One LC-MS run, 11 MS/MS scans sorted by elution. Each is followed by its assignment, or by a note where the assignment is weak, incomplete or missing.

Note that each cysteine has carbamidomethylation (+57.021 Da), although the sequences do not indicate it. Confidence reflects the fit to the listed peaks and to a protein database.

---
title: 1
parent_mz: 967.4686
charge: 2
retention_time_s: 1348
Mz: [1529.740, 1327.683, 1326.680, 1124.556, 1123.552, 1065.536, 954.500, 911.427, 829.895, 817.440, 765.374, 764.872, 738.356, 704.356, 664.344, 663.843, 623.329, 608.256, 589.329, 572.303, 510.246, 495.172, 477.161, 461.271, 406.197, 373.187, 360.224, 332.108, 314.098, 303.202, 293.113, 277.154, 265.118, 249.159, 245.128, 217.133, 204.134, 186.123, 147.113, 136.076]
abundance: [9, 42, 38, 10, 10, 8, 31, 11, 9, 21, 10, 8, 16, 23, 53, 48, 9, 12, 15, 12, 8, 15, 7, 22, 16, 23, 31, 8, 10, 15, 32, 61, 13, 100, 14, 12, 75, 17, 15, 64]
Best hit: IYESDPFQHLDQTGVGK
Confidence: 75%
Precursor neutral mass: 1932.923 Da
Annotation:
136.076,imm. Y
147.113,y1
186.123,y2-H2O
204.134,y2
217.133,int PF-CO
245.128,int PF
249.159,a2
265.118,int YE-CO
277.154,b2
293.113,int YE
303.202,y3
314.098,int ESD-H2O
332.108,int ESD
360.224,y4
373.187,int PFQ
406.197,b3
461.271,y5
495.172,int YESD
510.246,int PFQH
572.303,y6-NH3
589.329,y6
608.256,b5
623.329,int PFQHL
663.843,y12++
664.344,y12++ iso1
704.356,y7
738.356,int PFQHLD
764.872,y14++
765.374,y14++ iso1
817.440,y8
954.500,y9
1065.536,y10-NH3
1326.680,y12
1327.683,y12 iso1

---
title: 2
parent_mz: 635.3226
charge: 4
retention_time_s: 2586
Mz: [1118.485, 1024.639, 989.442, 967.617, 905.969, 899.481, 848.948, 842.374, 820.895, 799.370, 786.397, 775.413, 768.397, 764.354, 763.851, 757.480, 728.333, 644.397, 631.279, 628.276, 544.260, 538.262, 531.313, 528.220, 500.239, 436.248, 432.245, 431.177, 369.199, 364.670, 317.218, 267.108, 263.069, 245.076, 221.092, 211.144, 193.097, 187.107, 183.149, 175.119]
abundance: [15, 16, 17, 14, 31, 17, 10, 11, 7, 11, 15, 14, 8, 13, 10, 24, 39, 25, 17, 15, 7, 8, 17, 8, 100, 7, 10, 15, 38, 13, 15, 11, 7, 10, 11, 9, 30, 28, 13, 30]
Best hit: TVEQ(deam)IKAIIDGLHEFNPMMGHR via the M+1 peak
Confidence: 60%
Alternatives: TVEQIKAIIDGLHEFNPMMGHR via the M+2 peak (30%)
The 1 Da shift has two readings: isotope or deamidation.
Precursor neutral mass: 2537.261 Da (M+1 peak)
Annotation under the best match:
175.119,y1
267.108,int HE
364.670,y6++
369.199,y3
500.239,y4
528.220,int HEFN
628.276,y10++
631.279,y5
728.333,y6
842.374,y7
989.442,y8
1118.485,y9

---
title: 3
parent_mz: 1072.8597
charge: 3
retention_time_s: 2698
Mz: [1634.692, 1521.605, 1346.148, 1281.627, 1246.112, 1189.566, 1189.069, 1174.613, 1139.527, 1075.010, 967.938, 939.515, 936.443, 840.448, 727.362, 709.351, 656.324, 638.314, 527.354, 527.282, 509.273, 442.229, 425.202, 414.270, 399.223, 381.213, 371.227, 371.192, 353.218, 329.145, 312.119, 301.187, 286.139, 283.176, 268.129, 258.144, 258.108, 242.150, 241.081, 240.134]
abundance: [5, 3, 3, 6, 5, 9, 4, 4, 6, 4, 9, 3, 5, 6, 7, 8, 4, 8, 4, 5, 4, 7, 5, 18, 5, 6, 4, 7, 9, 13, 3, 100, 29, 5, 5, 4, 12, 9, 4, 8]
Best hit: EGVIQEALVETIGCTGM(ox)THSAAMASEILPGK
Confidence: 50%
Alternatives: DGIIQEALVETIGCTGM(ox)THSAAMASEILPGK (35%)
More than one peptide fits the precursor and some of the fragments.
Precursor neutral mass: 3215.557 Da
Annotation under the best match:
242.150,int IQ
258.108,int QE
258.144,a3
268.129,b3-H2O
283.176,y3-H2O
286.139,b3
301.187,y3
329.145,int QEA
371.192,int IQE
371.227,a4
381.213,b4-H2O
399.223,b4
414.270,y4
442.229,int IQEA
509.273,b5-H2O
527.282,b5
527.354,y5
638.314,b6-H2O
656.324,b6
709.351,b7-H2O
727.362,b7
840.448,b8
939.515,b9
967.938,y19++
1075.010,y21++
1139.527,y22++
1174.613,y12
1189.069,y23++
1189.566,y23++ iso1

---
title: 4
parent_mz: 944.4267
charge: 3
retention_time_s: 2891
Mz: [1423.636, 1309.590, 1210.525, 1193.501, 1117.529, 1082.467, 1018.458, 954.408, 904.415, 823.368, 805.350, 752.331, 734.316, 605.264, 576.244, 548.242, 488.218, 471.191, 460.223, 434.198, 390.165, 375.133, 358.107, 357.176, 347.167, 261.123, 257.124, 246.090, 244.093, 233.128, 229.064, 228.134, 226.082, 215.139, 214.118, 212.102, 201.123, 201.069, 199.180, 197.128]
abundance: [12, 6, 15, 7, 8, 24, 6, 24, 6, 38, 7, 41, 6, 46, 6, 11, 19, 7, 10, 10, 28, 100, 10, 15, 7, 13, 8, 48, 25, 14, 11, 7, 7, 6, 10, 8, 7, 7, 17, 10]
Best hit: MNEIPYEW(ox)GTAVNVQQMAFGNSGDR via the M+1 peak
Confidence: 60%
Alternatives: MNEIP(ox)YEWGTAVNVQQMAFGNSGDR via the M+1 peak (35%)
The fragments leave the site open.
Precursor neutral mass: 2830.258 Da (M+1 peak)
Annotation under the best match:
214.118,int VN
226.082,int NE-H2O
228.134,int VQ
229.064,b2-NH3
233.128,int PY-CO
244.093,int NE
246.090,b2
257.124,int QQ
261.123,int PY
347.167,y3
357.176,int NEI
358.107,b3-NH3
375.133,b3
390.165,int PYE
434.198,y4
460.223,a4
471.191,b4-NH3
488.218,b4
548.242,y5
605.264,y6
734.316,y7-H2O
752.331,y7
805.350,y8-H2O
823.368,y8
954.408,y9
1082.467,y10
1193.501,y11-NH3
1210.525,y11
1309.590,y12
1423.636,y13

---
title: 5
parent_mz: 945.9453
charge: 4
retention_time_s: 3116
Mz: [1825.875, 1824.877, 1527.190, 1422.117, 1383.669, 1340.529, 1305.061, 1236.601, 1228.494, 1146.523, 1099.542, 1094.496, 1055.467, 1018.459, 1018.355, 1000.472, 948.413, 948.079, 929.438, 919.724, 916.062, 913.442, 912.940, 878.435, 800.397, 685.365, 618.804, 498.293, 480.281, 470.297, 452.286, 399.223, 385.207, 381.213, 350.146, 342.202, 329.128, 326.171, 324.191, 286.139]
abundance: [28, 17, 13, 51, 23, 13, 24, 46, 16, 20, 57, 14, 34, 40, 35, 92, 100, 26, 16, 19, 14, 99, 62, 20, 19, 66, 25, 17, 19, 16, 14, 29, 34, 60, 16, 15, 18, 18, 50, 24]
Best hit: EIVGVVEPLPHDETYCDPACLFHVAEDYSFIR via the M+3 peak
Confidence: 90%
Mods: only the fixed ones
Monoisotopic mass: 3776.7491 Da
Explained intensity: 73%
Precursor neutral mass: 3779.752 Da (M+3 peak)
Annotation:
324.191,b3-H2O
326.171,int VEP
329.128,int PAC
342.202,b3
350.146,int PHD
381.213,b4-H2O
385.207,int GVVE
399.223,b4
470.297,a5
480.281,b5-H2O
498.293,b5
618.804,y10++
685.365,y5
800.397,y6
912.940,y15++
913.442,y15++ iso1
929.438,y7
948.079,y23+++
948.413,y23+++ iso1
1000.472,y8
1099.542,y9
1236.601,y10
1383.669,y11
1824.877,y15
1825.875,y15 iso1

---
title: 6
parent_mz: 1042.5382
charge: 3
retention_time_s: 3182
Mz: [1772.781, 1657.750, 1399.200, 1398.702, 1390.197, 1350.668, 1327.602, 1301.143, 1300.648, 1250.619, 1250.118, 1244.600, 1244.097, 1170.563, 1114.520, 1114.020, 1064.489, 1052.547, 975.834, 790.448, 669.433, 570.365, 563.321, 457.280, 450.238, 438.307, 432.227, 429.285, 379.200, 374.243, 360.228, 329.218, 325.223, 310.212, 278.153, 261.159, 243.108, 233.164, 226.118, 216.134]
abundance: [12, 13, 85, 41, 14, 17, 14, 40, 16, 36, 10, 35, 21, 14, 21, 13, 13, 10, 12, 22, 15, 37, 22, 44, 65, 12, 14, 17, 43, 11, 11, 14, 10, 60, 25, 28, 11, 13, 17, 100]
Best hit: LSKPVIFLVNQLDSDKCDFDNLIATMK via the M+1 peak
Confidence: 85%
Mods: only the fixed ones
Monoisotopic mass: 3123.5984 Da
Explained intensity: 75%
Precursor neutral mass: 3124.593 Da (M+1 peak)
Annotation:
278.153,y2
310.212,int PVI
325.223,int KPV
329.218,b3
360.228,int VIF
374.243,int IFL
379.200,y3
432.227,y4-H2O
438.307,int KPVI
450.238,y4
457.280,int PVIF
563.321,y5
570.365,int PVIFL
669.433,int PVIFLV
790.448,y7
1052.547,y9
1064.489,y18++
1114.020,y19++
1114.520,y19++ iso1
1170.563,y20++
1244.097,y21++
1244.600,y21++ iso1
1300.648,y22++
1301.143,y22++ iso1
1327.602,y11
1390.197,y24-NH3++
1398.702,y24++
1399.200,y24++ iso1
1657.750,y14
1772.781,y15

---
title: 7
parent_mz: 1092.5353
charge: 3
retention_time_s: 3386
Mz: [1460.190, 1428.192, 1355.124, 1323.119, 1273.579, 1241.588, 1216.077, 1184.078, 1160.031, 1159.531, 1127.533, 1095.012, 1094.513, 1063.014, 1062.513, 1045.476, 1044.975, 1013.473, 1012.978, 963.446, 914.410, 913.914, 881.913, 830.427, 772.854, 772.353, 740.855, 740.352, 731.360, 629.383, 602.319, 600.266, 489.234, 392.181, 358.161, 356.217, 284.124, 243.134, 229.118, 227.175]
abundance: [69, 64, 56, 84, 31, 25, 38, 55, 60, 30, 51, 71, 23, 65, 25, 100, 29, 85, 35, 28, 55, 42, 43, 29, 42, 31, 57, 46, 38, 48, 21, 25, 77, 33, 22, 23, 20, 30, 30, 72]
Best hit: ILEPIYDLEVYVPADYMGDVM(ox)SDLQ(deam)GRR via the M+1 peak
Confidence: 60%
Alternatives: ILEPIYDLEVYVPADYM(ox)GDVMSDLQGRR via the M+2 peak (15%); ILEPIYDLEVYVPADYMGDVM(ox)SDLQGRR via the M+2 peak (10%)
Precursor neutral mass: 3274.584 Da (M+1 peak)
Annotation under the best match:
227.175,b2
284.124,int PAD
356.217,b3
358.161,int DLE
489.234,int PIYD
602.319,int PIYDL
740.855,y13-CH4SO++
772.854,y13++
914.410,y16++
1013.473,y18-CH4SO++
1045.476,y18++
1063.014,y19-CH4SO++
1095.012,y19++
1127.533,y20-CH4SO++
1159.531,y20++
1160.031,y20++ iso1
1184.078,y21-CH4SO++
1216.077,y21++
1241.588,y22-CH4SO++
1273.579,y22++
1323.119,y23-CH4SO++
1355.124,y23++
1428.192,y25-CH4SO++
1460.190,y25++

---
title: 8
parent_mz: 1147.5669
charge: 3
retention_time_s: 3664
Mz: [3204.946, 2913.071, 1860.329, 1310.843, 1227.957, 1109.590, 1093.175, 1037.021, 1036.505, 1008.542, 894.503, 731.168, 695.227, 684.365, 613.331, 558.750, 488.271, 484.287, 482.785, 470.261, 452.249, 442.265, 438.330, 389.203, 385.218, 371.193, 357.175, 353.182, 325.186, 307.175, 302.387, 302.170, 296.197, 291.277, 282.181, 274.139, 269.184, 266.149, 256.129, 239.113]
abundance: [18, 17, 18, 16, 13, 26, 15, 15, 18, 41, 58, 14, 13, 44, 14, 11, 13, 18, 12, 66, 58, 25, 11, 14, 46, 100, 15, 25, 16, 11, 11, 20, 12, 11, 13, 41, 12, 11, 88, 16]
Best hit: TISSVINSFFGTNPLSQFM(ox)DQTNPLAEVTHK via the M+1 peak
Confidence: 60%
Alternatives: TISSVIN(deam)SFFGTNPLSQFM(ox)DQTNPLAEVTHK (15%); TISSVINSFFGTN(deam)PLSQFM(ox)DQTNPLAEVTHK (15%)
The 1 Da shift has two readings: isotope or deamidation.
Precursor neutral mass: 3439.679 Da (M+1 peak)
Annotation under the best match:
239.113,int TH
256.129,int SSV-H2O
274.139,int SSV
282.181,int PLA
302.170,b3
325.186,int NPL
371.193,b4-H2O
385.218,y3
389.203,b4
470.261,b5-H2O
484.287,y4
488.271,b5
613.331,y5
684.365,y6
894.503,y8
1008.542,y9
1036.505,y18++
1109.590,y10

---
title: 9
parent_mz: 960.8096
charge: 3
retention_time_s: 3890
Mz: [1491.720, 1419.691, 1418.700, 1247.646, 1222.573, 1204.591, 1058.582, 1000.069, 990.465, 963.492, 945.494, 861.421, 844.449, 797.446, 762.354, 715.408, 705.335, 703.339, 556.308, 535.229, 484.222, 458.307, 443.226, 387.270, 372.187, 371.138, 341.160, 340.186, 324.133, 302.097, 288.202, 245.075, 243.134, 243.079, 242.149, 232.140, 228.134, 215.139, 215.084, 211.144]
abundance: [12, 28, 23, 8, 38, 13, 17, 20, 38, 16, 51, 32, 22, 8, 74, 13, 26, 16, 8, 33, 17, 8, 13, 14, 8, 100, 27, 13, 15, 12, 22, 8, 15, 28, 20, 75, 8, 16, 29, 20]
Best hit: IPSYNQLFSGDPVWATLEVGGIGMDGR via the M+1 peak
Confidence: 90%
Mods: none
Monoisotopic mass: 2878.3960 Da
Explained intensity: 52%
Precursor neutral mass: 2879.407 Da (M+1 peak)
Annotation:
211.144,b2
215.139,int TL
228.134,int GGI
232.140,y2
242.149,int QL
243.134,int LE
443.226,b4-H2O
535.229,y5
703.339,b6
705.335,y7
762.354,y8
861.421,y9
963.492,b8
990.465,y10
1204.591,y12
1222.573,b11
1418.700,b13
1419.691,b13 iso1

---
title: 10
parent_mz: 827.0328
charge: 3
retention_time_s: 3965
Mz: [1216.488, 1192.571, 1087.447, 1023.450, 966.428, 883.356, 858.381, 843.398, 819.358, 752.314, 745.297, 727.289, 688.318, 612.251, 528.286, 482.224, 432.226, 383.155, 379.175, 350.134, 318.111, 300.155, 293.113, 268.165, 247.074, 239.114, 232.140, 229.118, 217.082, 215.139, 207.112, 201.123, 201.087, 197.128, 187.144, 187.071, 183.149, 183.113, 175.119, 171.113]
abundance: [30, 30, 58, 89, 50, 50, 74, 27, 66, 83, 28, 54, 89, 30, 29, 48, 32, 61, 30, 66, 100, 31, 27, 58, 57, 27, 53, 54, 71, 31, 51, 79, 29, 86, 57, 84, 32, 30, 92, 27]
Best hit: TDADAEAALVAAYEGFMCNVM(ox)GR via the M+1 peak
Confidence: 90%
Mods: oxidation on M21
Monoisotopic mass: 2477.0661 Da
Explained intensity: 48%
Precursor neutral mass: 2478.077 Da (M+1 peak)
Annotation:
175.119,y1
217.082,b2
232.140,y2
350.134,int YEG
379.175,y3
528.286,y5-CH4SO
688.318,y6-CH4SO
727.289,b8-H2O
745.297,b8
752.314,y6
819.358,y7-CH4SO
858.381,b9
883.356,y7
966.428,y8-CH4SO
1023.450,y9-CH4SO
1087.447,y9
1216.488,y10

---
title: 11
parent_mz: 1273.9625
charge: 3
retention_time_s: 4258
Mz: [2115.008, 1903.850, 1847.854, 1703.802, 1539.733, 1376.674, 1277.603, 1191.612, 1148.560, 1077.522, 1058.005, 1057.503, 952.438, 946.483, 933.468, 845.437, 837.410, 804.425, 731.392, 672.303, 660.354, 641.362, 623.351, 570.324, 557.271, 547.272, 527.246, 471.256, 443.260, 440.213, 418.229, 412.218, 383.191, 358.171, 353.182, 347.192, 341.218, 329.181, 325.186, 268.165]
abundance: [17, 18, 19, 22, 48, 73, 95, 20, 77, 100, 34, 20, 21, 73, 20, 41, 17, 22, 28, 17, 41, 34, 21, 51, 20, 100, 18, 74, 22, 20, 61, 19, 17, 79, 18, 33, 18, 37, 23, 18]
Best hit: TQQIVAYESGLADVVDP(ox)LGGSYYVEAMTNAIEAEAK via the M+1 peak
Confidence: 99%
Mods: oxidation on P17
Monoisotopic mass: 3817.8244 Da
Explained intensity: 78%
Precursor neutral mass: 3818.866 Da (M+1 peak)
Annotation:
329.181,y3-H2O
341.218,int QIV
347.192,y3
358.171,b3
418.229,y4
443.260,a4
471.256,b4
547.272,y5
570.324,b5
623.351,b6-H2O
641.362,b6
660.354,y6
731.392,y7
804.425,b7
845.437,y8
933.468,b8
946.483,y9
952.438,y18++
1077.522,b10
1148.560,y11
1277.603,y12
1376.674,b13
1539.733,y14

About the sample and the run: Peptides were produced with trypsin as the protease. Fragmentation was carried out by HCD, with Q Exactive as the instrument.